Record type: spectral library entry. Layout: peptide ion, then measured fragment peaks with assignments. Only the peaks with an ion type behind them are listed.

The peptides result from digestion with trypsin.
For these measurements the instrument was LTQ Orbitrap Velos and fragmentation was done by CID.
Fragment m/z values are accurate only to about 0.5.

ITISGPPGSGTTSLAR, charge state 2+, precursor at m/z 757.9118
-----
mz=310.2, intensity=6, assignment=b3-H2O
mz=359.3, intensity=4, assignment=y3
mz=446.4, intensity=4, assignment=y4
mz=454.3, intensity=12, assignment=b5-H2O
mz=472.3, intensity=5, assignment=b5
mz=474.0, intensity=4, assignment=y10^2
mz=522.4, intensity=100, assignment=y11^2
mz=547.4, intensity=3, assignment=y5
mz=551.0, intensity=19, assignment=y12^2
mz=594.4, intensity=22, assignment=y13^2
mz=651.0, intensity=52, assignment=y14^2
mz=701.6, intensity=13, assignment=y15^2
mz=705.5, intensity=17, assignment=y7
mz=706.6, intensity=3, assignment=y7+i
mz=723.6, intensity=3, assignment=b8
mz=792.5, intensity=9, assignment=y8
mz=793.5, intensity=4, assignment=y8+i
mz=810.6, intensity=4, assignment=b9
mz=946.6, intensity=20, assignment=y10
mz=947.6, intensity=9, assignment=y10+i
mz=1025.7, intensity=3, assignment=y11-H2O
mz=1043.6, intensity=98, assignment=y11
mz=1044.7, intensity=37, assignment=y11+i
mz=1100.7, intensity=52, assignment=y12
mz=1101.7, intensity=24, assignment=y12+i
mz=1156.7, intensity=2, assignment=b13
mz=1170.7, intensity=3, assignment=y13-NH3
mz=1187.7, intensity=37, assignment=y13
mz=1188.8, intensity=15, assignment=y13+i
mz=1300.8, intensity=5, assignment=y14
mz=1301.7, intensity=3, assignment=y14+i
mz=1340.8, intensity=3, assignment=b15
mz=1341.8, intensity=3, assignment=b15+i
-----
Probability correct: 99%